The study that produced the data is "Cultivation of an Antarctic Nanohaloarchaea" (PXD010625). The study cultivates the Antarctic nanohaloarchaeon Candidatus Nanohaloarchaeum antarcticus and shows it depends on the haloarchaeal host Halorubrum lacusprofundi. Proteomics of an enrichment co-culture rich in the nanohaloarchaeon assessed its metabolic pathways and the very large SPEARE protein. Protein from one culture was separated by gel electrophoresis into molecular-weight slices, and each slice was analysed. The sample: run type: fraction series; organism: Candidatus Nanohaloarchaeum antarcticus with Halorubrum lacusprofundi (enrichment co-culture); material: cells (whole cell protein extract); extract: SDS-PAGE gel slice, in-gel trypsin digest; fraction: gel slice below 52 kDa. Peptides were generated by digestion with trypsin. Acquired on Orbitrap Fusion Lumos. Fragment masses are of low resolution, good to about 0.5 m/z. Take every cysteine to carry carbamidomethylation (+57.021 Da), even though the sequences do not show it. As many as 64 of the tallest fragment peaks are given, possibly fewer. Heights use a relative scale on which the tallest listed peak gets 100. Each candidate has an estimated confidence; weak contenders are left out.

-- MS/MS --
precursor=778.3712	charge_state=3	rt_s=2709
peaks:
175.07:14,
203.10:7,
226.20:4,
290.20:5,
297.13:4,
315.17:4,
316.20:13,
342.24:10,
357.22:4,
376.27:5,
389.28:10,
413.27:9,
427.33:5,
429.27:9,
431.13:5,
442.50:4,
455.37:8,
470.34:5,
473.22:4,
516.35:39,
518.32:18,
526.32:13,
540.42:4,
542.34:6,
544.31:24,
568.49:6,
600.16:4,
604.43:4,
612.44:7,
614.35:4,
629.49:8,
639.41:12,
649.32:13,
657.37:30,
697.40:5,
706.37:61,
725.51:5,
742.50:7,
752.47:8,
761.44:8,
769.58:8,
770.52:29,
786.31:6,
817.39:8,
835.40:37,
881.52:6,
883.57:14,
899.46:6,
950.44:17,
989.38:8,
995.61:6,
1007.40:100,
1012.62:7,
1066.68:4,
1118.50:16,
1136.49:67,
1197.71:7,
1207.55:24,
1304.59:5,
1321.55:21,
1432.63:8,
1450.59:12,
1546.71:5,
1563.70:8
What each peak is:
- 290.20: y2 +DR
- 389.28: y3 +V
- 518.32: y4 +E
- 649.32: y5 +M
- 706.37: y6 +G
- 835.40: y7 +E
- 950.44: y8 +D
- 1007.40: y9 +G
- 1136.49: y10 +E
- 1207.55: y11 +A
- 604.43: y11 2+
- 1321.55: y12 +N
- 1450.59: y13 +E
- 1563.70: y14 +L
- 203.10: b2 +MA
- 316.20: b3 +L
- 429.27: b4 +L
- 544.31: b5 +D
- 657.37: b6 +I
- 770.52: b7 +L
- 883.57: b8 +L
- 1012.62: b9 +E
- 1197.71: b11 +NA
- 817.39: y7-H2O
- 989.38: y9-H2O
- 1118.50: y10-H2O
- 1304.59: y12-NH3
- 1432.63: y13-H2O
- 1546.71: y14-NH3
- 526.32: b5-H2O
- 639.41: b6-H2O
- 752.47: b7-H2O
- 899.46: b17-H2O 2+
- 516.35: a5
- 629.49: a6
- 742.50: a7
- 175.07: y1 or a2
Putative IDs:
1. MALLDILLENAEGDEGMEVDR, secure
PTMs: none | Precursor mass error: -0.4 ppm | Explained intensity: 82% | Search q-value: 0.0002 | Order not shown by the fragments: M1-A2, D20-R21